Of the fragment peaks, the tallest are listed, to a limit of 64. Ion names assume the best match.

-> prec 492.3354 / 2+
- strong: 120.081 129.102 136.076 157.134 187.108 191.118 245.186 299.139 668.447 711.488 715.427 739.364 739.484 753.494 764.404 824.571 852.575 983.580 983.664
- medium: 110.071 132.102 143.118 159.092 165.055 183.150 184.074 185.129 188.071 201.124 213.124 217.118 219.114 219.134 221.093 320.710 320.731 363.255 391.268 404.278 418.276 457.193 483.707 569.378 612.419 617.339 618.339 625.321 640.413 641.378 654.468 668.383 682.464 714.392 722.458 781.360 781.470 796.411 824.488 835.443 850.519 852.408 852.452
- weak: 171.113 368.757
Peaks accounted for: y1 +I at 132.102 | y2 +I at 245.186 | b2 +LA at 185.129 | b5 +KKQ at 569.378 | b6 +V at 668.447 | b7 +A at 739.484 | b8 +I at 852.575 | b7-NH3 at 722.458 | b8-NH3++ at 418.276 | a2 at 157.134 | a7 at 711.488 | a8 at 824.571 | precursor at 983.664
Candidates, best first:
- LAKKQVAII (confidence 55%)
- KAKQLVALL (confidence 20%)
- RLSVILGLL (confidence 5%)
Observed mass: 982.656 Da

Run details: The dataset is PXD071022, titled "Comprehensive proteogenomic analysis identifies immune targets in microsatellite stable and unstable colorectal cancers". This sample is of Homo sapiens origin. Recorded for this sample: material: primary tumor tissue (colon); clinical group: colorectal adenocarcinoma; extract: HLA class I peptides (W6/32 immunoprecipitation). No protease digestion was performed before the peptides were measured. The data come from Orbitrap Ascend.